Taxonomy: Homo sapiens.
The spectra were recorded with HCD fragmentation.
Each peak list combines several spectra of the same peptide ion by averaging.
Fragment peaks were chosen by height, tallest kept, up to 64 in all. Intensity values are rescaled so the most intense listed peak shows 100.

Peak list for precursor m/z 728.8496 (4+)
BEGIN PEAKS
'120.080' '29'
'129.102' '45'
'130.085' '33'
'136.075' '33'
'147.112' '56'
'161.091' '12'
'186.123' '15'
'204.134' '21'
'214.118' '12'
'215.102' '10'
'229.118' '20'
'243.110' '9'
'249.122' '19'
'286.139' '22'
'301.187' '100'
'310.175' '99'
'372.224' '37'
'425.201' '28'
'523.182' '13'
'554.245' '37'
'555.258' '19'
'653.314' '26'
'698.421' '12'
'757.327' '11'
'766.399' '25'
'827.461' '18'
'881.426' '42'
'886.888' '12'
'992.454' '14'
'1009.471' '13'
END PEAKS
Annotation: y1 +K (147.112); y2 +Y (310.175); y3 +D (425.201); y4 +E (554.245); y5 +V (653.314); y6 +L (766.399); y7 +D (881.426); y8 +Q (1009.471); y1-H2O (129.102); y1-NH3 (130.085); y8-NH3 (992.454); int(LD) (229.118); Y immonium (136.075); y4 iso1 (555.258)
Potential peptides:
1. EMLSGDGVRLDSELRNMQDLVEDYK: probable
Molecular formula: C121H198N34O45S2
Theoretical neutral mass: 2911.3692 Da
Cleavages seen: 8 of 24
Protein match: Keratin, type II cytoskeletal 72 (KRT72, Q14CN4)
Position in protein: 188-212
Taxon: Homo sapiens
Order not fixed by the main ion series: E1-M17